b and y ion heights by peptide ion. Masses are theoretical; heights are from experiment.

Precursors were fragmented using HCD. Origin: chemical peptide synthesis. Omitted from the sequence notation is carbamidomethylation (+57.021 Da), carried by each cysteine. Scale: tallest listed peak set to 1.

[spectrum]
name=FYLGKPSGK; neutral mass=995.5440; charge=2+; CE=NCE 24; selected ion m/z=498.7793
mass/charge | INTENSITY | Ion
:--- | :--- | :---
147.113 | 0.010 | y1
311.139 | 0.520 | b2
343.713 | 0.160 | y7^2
388.219 | 0.130 | y4
424.223 | 0.070 | b3
425.245 | 0.200 | y8^2
516.314 | 0.030 | y5
573.336 | 0.470 | y6
609.340 | 0.010 | b5
686.420 | 1.000 | y7
849.483 | 0.100 | y8

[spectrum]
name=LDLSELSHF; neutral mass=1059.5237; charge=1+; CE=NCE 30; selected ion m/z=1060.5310
mass/charge | INTENSITY | Ion
:--- | :--- | :---
229.118 | 0.060 | b2
303.145 | 1.000 | y2
342.202 | 0.070 | b3
390.177 | 0.630 | y3
429.234 | 0.110 | b4
503.261 | 0.240 | y4
558.277 | 0.190 | b5
632.304 | 0.070 | y5
671.361 | 0.070 | b6
719.336 | 0.050 | y6
758.393 | 0.080 | b7
832.420 | 0.240 | y7

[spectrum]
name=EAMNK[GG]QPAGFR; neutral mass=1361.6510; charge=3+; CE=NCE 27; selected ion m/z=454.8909
mass/charge | INTENSITY | Ion
:--- | :--- | :---
175.119 | 0.050 | y1
201.087 | 0.030 | b2
274.153 | 0.220 | y5^2
322.187 | 0.020 | y2
379.209 | 0.210 | y3
450.246 | 0.170 | y4
459.251 | 0.030 | y7^2
516.273 | 0.010 | y8^2
547.299 | 1.000 | y5
581.793 | 0.010 | y9^2
617.311 | 0.010 | y10^2
675.357 | 0.050 | y6
688.308 | 0.040 | b5
816.367 | 0.010 | b6

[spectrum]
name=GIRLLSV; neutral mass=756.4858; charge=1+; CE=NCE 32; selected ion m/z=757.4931
mass/charge | INTENSITY | Ion
:--- | :--- | :---
171.113 | 0.207 | b2
205.118 | 0.103 | y2
327.214 | 1.000 | b3
440.298 | 0.276 | b4
553.382 | 0.310 | b5
587.388 | 0.138 | y5
640.414 | 0.414 | b6

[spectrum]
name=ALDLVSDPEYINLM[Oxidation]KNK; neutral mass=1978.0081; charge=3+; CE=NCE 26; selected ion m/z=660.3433
mass/charge | INTENSITY | Ion
:--- | :--- | :---
147.113 | 0.010 | y1
185.128 | 0.420 | b2
261.156 | 0.020 | y2
300.155 | 0.620 | b3
389.251 | 0.020 | y3
413.239 | 0.180 | b4
512.308 | 0.070 | b5
520.284 | 0.010 | y8^2
536.286 | 0.020 | y4
633.332 | 0.550 | y10^2
649.370 | 0.010 | y5
690.845 | 0.140 | y11^2
734.361 | 0.860 | y12^2
763.413 | 0.050 | y6
783.895 | 0.780 | y13^2
840.437 | 0.320 | y14^2
876.497 | 0.030 | y7
897.951 | 1.000 | y15^2
954.493 | 0.010 | y16^2
1039.560 | 0.030 | y8
1265.656 | 0.090 | y10
1380.683 | 0.010 | y11
1467.715 | 0.020 | y12

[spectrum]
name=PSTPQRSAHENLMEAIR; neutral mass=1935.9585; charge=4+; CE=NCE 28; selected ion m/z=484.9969
mass/charge | INTENSITY | Ion
:--- | :--- | :---
175.119 | 0.140 | y1
185.092 | 0.060 | b2
288.203 | 0.040 | y2
310.165 | 0.050 | y5^2
321.498 | 0.050 | b9^3
359.240 | 0.270 | y3
364.512 | 0.150 | b10^3
402.527 | 1.000 | b11^3
413.214 | 0.050 | b8^2
440.221 | 0.360 | b12^3
476.246 | 0.100 | y12^3
481.744 | 0.220 | b9^2
488.283 | 0.910 | y4
511.251 | 0.040 | b5
546.265 | 0.240 | b10^2
551.283 | 0.230 | y14^3
556.779 | 0.010 | y9^2
584.965 | 0.180 | y15^3
603.286 | 0.640 | b11^2
613.976 | 0.470 | y16^3
619.323 | 0.780 | y5
659.829 | 0.360 | b12^2
725.349 | 0.020 | b13^2
732.407 | 0.190 | y6
825.421 | 0.080 | b8
826.420 | 0.220 | y14^2
846.450 | 0.130 | y7
975.493 | 0.050 | y8

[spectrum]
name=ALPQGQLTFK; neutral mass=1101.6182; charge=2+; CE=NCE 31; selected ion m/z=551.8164
mass/charge | INTENSITY | Ion
:--- | :--- | :---
147.113 | 0.030 | y1
185.128 | 0.050 | b2
294.181 | 0.030 | y2
395.229 | 0.020 | y3
459.756 | 1.000 | y8^2
516.298 | 0.010 | y9^2
693.393 | 0.190 | y6
821.452 | 0.100 | y7
918.504 | 0.240 | y8

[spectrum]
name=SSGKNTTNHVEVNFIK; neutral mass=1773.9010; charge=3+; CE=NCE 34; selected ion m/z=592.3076
mass/charge | INTENSITY | Ion
:--- | :--- | :---
147.113 | 1.000 | y1
175.071 | 0.200 | b2
204.136 | 0.075 | y3^2
260.197 | 0.300 | y2
375.213 | 0.075 | y6^2
407.265 | 0.125 | y3
464.218 | 0.375 | b9^2
474.231 | 0.075 | b5
493.277 | 0.225 | y8^2
513.752 | 0.125 | b10^2
521.308 | 0.150 | y4
575.278 | 0.150 | b6
578.273 | 0.400 | b11^2
600.822 | 0.075 | y10^2
620.377 | 0.150 | y5
627.807 | 0.325 | b12^2
651.346 | 0.150 | y11^2
676.326 | 0.375 | b7
684.829 | 0.900 | b13^2
708.367 | 0.400 | y12^2
749.419 | 0.650 | y6
758.363 | 0.350 | b14^2
790.369 | 0.325 | b8
800.926 | 0.250 | y14^2
848.488 | 0.450 | y7
927.428 | 0.125 | b9
985.547 | 0.075 | y8
1155.539 | 0.075 | b11

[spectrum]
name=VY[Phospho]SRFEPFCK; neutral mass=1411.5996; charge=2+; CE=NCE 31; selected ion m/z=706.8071
mass/charge | INTENSITY | Ion
:--- | :--- | :---
147.113 | 0.280 | y1
307.143 | 0.740 | y2
343.105 | 0.140 | b2
430.137 | 0.020 | b3
431.678 | 0.100 | b6^2
454.212 | 0.090 | y3
480.205 | 0.270 | b7^2
535.758 | 0.080 | y8^2
551.265 | 0.590 | y4
553.739 | 0.080 | b8^2
586.238 | 0.090 | b4
633.754 | 0.050 | b9^2
657.273 | 0.160 | y9^2
680.307 | 0.020 | y5
733.307 | 0.110 | b5
827.376 | 0.040 | y6
862.349 | 1.000 | b6
959.402 | 0.060 | b7
983.477 | 0.010 | y7
1070.509 | 0.110 | y8
1106.471 | 0.700 | b8
1266.501 | 0.150 | b9

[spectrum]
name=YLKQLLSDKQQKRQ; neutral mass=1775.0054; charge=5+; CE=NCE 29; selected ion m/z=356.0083
mass/charge | INTENSITY | Ion
:--- | :--- | :---
147.076 | 0.063 | y1
277.155 | 0.016 | b2
303.178 | 0.143 | y2
339.853 | 0.111 | y8^3
377.547 | 0.048 | y9^3
405.250 | 0.032 | b3
408.246 | 0.397 | y6^2
431.272 | 0.143 | y3
465.759 | 0.238 | y7^2
500.627 | 0.063 | y12^3
509.275 | 1.000 | y8^2
533.308 | 0.048 | b4
559.331 | 0.254 | y4
565.817 | 0.190 | y9^2
622.359 | 0.063 | y10^2
686.389 | 0.032 | y11^2
687.390 | 0.206 | y5
815.485 | 0.048 | y6
1017.544 | 0.016 | y8

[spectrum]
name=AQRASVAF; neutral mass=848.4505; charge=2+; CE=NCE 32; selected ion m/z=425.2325
mass/charge | INTENSITY | Ion
:--- | :--- | :---
166.086 | 1.000 | y1
200.103 | 0.020 | b2
237.123 | 0.260 | y2
257.640 | 0.020 | b5^2
307.174 | 0.020 | b6^2
356.204 | 0.060 | b3
427.241 | 0.040 | b4
514.273 | 0.310 | b5
613.342 | 0.760 | b6
650.362 | 0.050 | y6
684.379 | 0.630 | b7

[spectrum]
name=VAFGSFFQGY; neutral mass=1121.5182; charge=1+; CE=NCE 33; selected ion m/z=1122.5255
mass/charge | INTENSITY | Ion
:--- | :--- | :---
171.113 | 0.250 | b2
182.081 | 0.375 | y1
318.181 | 0.525 | b3
367.161 | 0.800 | y3
375.203 | 0.575 | b4
462.235 | 0.725 | b5
514.230 | 0.200 | y4
609.303 | 1.000 | b6
756.372 | 0.425 | b7

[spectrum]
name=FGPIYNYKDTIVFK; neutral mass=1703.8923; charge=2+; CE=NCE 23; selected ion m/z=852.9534
mass/charge | INTENSITY | Ion
:--- | :--- | :---
147.113 | 0.120 | y1
294.181 | 0.460 | y2
302.150 | 0.070 | b3
393.250 | 0.180 | y3
415.234 | 0.160 | b4
506.334 | 0.030 | y4
578.297 | 0.160 | b5
607.381 | 0.180 | y5
645.840 | 0.120 | y10^2
656.832 | 0.060 | b11^2
692.340 | 0.060 | b6
706.366 | 0.100 | b12^2
722.408 | 0.070 | y6
750.909 | 1.000 | y12^2
779.419 | 0.300 | y13^2
779.901 | 0.230 | b13^2
850.503 | 0.120 | y7
855.404 | 0.070 | b7
983.499 | 0.030 | b8
1013.567 | 0.110 | y8
1098.526 | 0.140 | b9
1127.609 | 0.300 | y9
1199.573 | 0.040 | b10
1290.673 | 0.280 | y10
1312.657 | 0.100 | b11
1403.757 | 0.040 | y11
1411.726 | 0.180 | b12
1558.794 | 0.050 | b13

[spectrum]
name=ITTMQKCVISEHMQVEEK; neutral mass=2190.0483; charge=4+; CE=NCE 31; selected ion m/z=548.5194
mass/charge | INTENSITY | Ion
:--- | :--- | :---
147.113 | 0.450 | y1
203.103 | 0.160 | y3^2
215.139 | 0.450 | b2
276.155 | 0.380 | y2
405.198 | 0.130 | y3
450.716 | 0.310 | y7^2
504.266 | 0.170 | y4
515.237 | 0.040 | y8^2
558.753 | 0.410 | y9^2
615.295 | 0.440 | y10^2
625.964 | 0.220 | y15^3
632.325 | 0.200 | y5
659.646 | 0.770 | y16^3
664.829 | 0.120 | y11^2
693.329 | 1.000 | y17^3
744.845 | 0.360 | y12^2
763.365 | 0.330 | y6
808.892 | 0.420 | y13^2
872.921 | 0.140 | y14^2
900.424 | 0.180 | y7
938.442 | 0.180 | y15^2
1029.467 | 0.070 | y8
1116.499 | 0.320 | y9
1229.583 | 0.120 | y10